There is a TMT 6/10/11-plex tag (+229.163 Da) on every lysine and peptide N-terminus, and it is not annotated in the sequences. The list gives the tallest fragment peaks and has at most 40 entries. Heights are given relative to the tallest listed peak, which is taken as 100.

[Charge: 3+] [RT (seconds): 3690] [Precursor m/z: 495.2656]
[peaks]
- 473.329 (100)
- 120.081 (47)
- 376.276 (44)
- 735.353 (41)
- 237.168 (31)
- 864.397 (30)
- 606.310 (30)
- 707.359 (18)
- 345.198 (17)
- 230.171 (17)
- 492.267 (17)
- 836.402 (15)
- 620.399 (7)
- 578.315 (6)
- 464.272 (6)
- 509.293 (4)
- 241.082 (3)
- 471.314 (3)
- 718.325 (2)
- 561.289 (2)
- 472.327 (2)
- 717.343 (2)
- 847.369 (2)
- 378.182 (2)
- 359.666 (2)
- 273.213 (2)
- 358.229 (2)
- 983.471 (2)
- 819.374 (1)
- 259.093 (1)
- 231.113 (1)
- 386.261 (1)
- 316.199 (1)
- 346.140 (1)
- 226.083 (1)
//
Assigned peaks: [(376.28, "y1"), (473.33, "y2"), (237.17, "y2(2+)"), (620.40, "y3"), (345.20, "b1"), (492.27, "b2"), (606.31, "b3"), (735.35, "b4"), (864.40, "b5"), (717.34, "b4-H2O"), (718.33, "b4-NH3"), (847.37, "b5-NH3"), (464.27, "a2"), (578.32, "a3"), (707.36, "a4"), (836.40, "a5"), (241.08, "internal-EE-H2O"), (259.09, "internal-EE"), (120.08, "Imm-F"), (230.17, "whole tag")]
Likeliest peptide: DFNEEFPK - 0.99
Modifications: only the fixed ones
Precursor error: -0.7 ppm
Cleavages seen: 7 of 7
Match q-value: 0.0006
Precursor neutral mass: 1482.775 Da

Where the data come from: The biological source of the sample is Drosophila melanogaster. Sample details: run type: fraction series; strain: w1118; material: thorax (skeletal muscle), male; mixed conditions: age 1 week and 8 weeks; fraction: 7. The protease used was trypsin. The instrument in this experiment was Orbitrap Fusion; ions were fragmented by HCD.